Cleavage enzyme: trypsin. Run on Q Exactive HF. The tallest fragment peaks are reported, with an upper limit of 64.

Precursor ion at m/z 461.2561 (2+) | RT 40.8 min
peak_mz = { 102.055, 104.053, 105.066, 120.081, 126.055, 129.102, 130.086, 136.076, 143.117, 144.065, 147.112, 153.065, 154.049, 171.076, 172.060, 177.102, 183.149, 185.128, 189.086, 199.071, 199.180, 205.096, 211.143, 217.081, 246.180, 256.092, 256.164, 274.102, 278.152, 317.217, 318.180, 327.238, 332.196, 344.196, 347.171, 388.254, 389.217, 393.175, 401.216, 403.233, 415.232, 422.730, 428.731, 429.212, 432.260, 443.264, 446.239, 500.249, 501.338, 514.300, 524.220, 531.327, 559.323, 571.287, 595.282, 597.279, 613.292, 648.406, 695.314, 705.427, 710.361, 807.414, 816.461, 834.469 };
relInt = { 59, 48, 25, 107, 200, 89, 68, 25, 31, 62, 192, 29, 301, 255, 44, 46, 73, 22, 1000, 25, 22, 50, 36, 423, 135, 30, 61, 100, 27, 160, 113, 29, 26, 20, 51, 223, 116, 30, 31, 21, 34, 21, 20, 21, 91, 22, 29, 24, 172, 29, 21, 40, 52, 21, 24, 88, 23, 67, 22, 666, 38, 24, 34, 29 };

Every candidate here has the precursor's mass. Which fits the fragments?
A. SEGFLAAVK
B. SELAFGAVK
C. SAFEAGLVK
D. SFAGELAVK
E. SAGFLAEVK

A

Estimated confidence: almost certain
Fragment matches: 102.055 -> imm(E), 120.081 -> imm(F), 129.102 -> y1-H2O, 130.086 -> y1-NH3, 147.112 -> y1, 177.102 -> internal GF-CO, 185.128 -> internal LA, 189.086 -> a2, 199.071 -> b2-H2O, 205.096 -> internal GF, 217.081 -> b2, 246.180 -> y2, 256.092 -> b3-H2O, 256.164 -> internal LAA, 274.102 -> b3, 317.217 -> y3, 318.180 -> internal GFL, 332.196 -> internal FLA, 388.254 -> y4, 389.217 -> internal GFLA, 403.233 -> internal FLAA, 501.338 -> y5, 648.406 -> y6, 705.427 -> y7, 816.461 -> y8-H2O, 834.469 -> y8